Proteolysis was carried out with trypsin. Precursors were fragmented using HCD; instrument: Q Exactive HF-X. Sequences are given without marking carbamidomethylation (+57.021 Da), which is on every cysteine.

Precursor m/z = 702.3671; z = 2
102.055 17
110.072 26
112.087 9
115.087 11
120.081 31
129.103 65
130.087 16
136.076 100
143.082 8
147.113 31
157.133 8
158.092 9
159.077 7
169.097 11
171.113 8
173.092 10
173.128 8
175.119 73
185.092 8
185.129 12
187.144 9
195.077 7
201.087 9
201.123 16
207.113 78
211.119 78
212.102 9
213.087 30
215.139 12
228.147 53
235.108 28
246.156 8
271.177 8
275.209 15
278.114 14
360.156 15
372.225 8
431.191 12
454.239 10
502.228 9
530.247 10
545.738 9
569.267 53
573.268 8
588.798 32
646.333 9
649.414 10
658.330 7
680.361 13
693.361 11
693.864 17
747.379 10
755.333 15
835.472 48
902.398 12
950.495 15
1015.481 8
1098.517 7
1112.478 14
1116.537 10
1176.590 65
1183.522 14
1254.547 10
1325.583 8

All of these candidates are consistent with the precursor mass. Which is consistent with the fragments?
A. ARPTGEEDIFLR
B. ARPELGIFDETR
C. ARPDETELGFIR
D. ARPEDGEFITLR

ARPEDGEFITLR, listed as D.

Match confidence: almost certain
Peak identities:
211.119 → b2-NH3
175.119 → y1
1176.590 → y10
569.267 → b5
228.147 → b2
835.472 → y7
588.798 → y10²⁺
120.081 → immonium F
102.055 → immonium E
693.864 → prec-NH3²⁺
950.495 → y8
755.333 → b7
215.139 → IT internal
902.398 → b8
693.361 → prec-H2O²⁺
1116.537 → b10
649.414 → y5
454.239 → b4
158.092 → y1-NH3
187.144 → IT-CO internal
112.087 → immonium R-NH3
1015.481 → b9
271.177 → y2-NH3
372.225 → y3-NH3
658.330 → y11-NH3²⁺
1098.517 → b10-H2O